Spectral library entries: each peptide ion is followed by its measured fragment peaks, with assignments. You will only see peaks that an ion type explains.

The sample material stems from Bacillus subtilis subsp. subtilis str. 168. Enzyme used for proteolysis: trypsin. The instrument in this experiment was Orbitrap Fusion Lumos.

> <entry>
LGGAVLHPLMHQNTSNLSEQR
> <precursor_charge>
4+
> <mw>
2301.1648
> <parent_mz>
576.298
# mass/charge  Relative intensity [%]  Ion
171.113  12  b2
228.135  3  b3
285.156  5  internal GGAV
303.177  8  y2
418.898  4  b12+++
432.220  7  y3
490.595  4  b14+++
519.252  20  y4
571.797  9  prec-H2O++++
572.042  14  prec-NH3++++
572.294  17  prec-NH3++++ isotope
632.338  4  y5
668.674  8  y17+++
692.353  6  y18+++
711.360  37  y19+++
730.367  100  y20+++
819.388  6  y14-NH3++
827.416  5  b16-NH3++
827.901  35  y14++
833.409  7  y7
835.924  15  b16++
887.429  5  y15-H2O++
892.464  4  b17++
896.430  11  y15++
934.455  7  y8
1048.502  8  y9
Estimated confidence: secure, 99%

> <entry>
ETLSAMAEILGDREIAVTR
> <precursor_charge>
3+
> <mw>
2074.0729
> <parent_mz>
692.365
# mass/charge  Relative intensity [%]  Ion
158.092  6  y1-NH3
173.128  3  internal LS-CO
175.119  3  y1
197.128  2  internal TL-H2O
201.123  6  internal LS
203.102  7  a2
213.087  16  b2-H2O
215.139  4  internal TL
231.097  7  b2
272.160  3  internal LSA
326.171  16  b3-H2O
344.182  3  b3
413.203  11  b4-H2O
422.754  6  y7++
446.272  5  y4
484.240  15  b5-H2O
508.778  14  y9++
559.356  4  y5
565.320  12  y10++
577.976  4  y16+++
615.279  6  b6-H2O
615.668  8  y17+++
621.863  14  y11++
633.292  3  b6
686.321  4  b7-H2O
686.359  14  prec-H2O+++
686.384  21  y12++
686.694  21  prec-NH3+++
694.345  3  b13++
721.902  67  y13++
787.422  86  y14++
813.933  3  y15-H2O++
822.940  64  y15++
857.451  6  y16-H2O++
866.456  100  y16++
922.998  39  y17++
Estimated confidence: secure, 99%

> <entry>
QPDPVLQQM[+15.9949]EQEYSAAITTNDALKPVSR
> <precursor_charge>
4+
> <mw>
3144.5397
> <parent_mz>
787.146
# mass/charge  Relative intensity [%]  Ion
159.076  7  internal SA
209.092  4  b2-NH3
212.103  4  internal SAA-H2O
230.113  10  internal SAA
257.124  5  internal QQ
258.108  5  internal EQ
284.160  7  internal PVS
421.172  4  b4-NH3
458.272  24  y4
519.258  4  b5-H2O
520.240  24  b5-NH3
537.266  9  b5
550.806  5  y10++
551.309  6  y10++ isotope
586.367  7  y5
601.330  15  y11++
632.340  8  b6-H2O
633.323  5  b6-NH3
650.350  9  b6
657.873  9  y12++
658.373  9  y12++ isotope
693.391  30  y13++
699.451  8  y6
728.910  23  y14++
763.417  6  y15-H2O++
770.488  7  y7
772.426  100  y15++
782.638  69  prec-H2O++++
782.888  48  prec-NH3++++
790.058  4  y21+++
888.456  9  b8-H2O
906.469  13  b8
935.810  12  y25+++
999.559  11  y9
1100.605  7  y10
1120.550  5  y20++
1201.655  11  y11
1314.741  7  y12
Estimated confidence: secure, 99%